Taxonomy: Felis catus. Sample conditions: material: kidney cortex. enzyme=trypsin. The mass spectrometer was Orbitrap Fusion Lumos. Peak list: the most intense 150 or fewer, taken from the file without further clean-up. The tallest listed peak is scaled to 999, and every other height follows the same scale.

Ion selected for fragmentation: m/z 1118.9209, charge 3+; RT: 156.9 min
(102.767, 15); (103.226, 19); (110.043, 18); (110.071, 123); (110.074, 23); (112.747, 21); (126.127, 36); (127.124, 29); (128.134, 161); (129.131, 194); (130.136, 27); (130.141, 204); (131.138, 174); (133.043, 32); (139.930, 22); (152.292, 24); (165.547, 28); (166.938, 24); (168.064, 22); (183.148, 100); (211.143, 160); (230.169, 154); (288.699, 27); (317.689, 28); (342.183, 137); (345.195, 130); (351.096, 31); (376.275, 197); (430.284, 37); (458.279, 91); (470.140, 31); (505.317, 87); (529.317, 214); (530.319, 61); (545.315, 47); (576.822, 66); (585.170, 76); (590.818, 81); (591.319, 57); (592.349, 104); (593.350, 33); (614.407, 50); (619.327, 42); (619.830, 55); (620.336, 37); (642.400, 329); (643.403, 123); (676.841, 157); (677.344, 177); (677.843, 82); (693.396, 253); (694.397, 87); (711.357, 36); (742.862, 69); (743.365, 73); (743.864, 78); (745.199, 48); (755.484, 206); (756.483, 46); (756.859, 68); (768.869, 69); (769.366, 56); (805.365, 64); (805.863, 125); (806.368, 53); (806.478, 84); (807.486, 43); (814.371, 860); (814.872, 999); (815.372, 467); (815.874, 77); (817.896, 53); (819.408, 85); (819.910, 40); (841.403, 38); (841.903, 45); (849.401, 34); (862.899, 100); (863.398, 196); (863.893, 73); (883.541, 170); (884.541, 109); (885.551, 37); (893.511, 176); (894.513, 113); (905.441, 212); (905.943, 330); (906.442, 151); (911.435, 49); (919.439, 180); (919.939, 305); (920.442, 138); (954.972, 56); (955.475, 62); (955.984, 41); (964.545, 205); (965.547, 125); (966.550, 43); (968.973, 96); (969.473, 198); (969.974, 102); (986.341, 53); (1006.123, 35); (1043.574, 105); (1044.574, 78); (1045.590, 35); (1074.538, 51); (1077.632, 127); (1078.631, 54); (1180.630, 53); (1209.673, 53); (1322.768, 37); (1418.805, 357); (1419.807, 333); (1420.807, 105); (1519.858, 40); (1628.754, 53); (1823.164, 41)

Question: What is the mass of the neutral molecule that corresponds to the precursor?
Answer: In daltons, 3353.741, from (m/z − 1.00728) × 3.

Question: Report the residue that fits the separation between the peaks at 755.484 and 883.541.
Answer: The separation is 128.057, consistent with glutamine (Q) at residue mass 128.059.

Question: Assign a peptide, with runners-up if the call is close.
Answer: (tmt)-DIAILQC(cam)HGDC(cam)DPLVPLMIASLTSEK(tmt)
ID confidence: 99%

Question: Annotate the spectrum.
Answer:
imm H 110.071
reporter ion 126.127
reporter ion 127.124
reporter ion 128.134
reporter ion 129.131
reporter ion 130.136
reporter ion 130.141
reporter ion 131.138
imm C(cam) 133.043
internal PL-CO 183.148
internal PL 211.143
tag ion 230.169
internal PLM 342.183
b1 345.195
y1 376.275
a2 430.284
b2 458.279
internal C(cam)HGD 470.140
y2 505.317
b3 529.317
b3 13C 530.319
b8++ 590.818
b8++ 13C 591.319
y3 592.349
y3 13C 593.350
a4 614.407
b9++ 619.327
b9++ 13C 619.830
b9++ 13C2 620.336
b4 642.400
b4 13C 643.403
b10++ 676.841
b10++ 13C 677.344
b10++ 13C2 677.843
y4 693.396
y4 13C 694.397
b5 755.484
b5 13C 756.483
b11++ 756.859
b12-H2O++ 805.365
b12-NH3++ 805.863
b12-NH3++ 13C 806.368
y5 806.478
y5 13C 807.486
b12++ 814.371
b12++ 13C 814.872
b12++ 13C2 815.372
b12++ 13C3 815.874
b13++ 862.899
b13++ 13C 863.398
b13++ 13C2 863.893
b6 883.541
b6 13C 884.541
b6 13C2 885.551
y6 893.511
y6 13C 894.513
b14++ 919.439
b14++ 13C 919.939
b14++ 13C2 920.442
y7 964.545
y7 13C 965.547
y7 13C2 966.550
b15++ 968.973
b15++ 13C 969.473
b15++ 13C2 969.974
b7 1043.574
b7 13C 1044.574
y8 1077.632
y8 13C 1078.631
b8 1180.630
y11 1418.805
y11 13C 1419.807
y11 13C2 1420.807

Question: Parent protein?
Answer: Acyl-protein thioesterase 1 (PCBP3, A0ABI7Y4P1), residues 287 to 312.

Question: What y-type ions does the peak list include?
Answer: y1, y2, y3, y4, y5, y6, y7, y8 and y11.

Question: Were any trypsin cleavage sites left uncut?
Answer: Count: 0.

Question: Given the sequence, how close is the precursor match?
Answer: We calculate m/z 1118.9219, so the error is -0.9 ppm.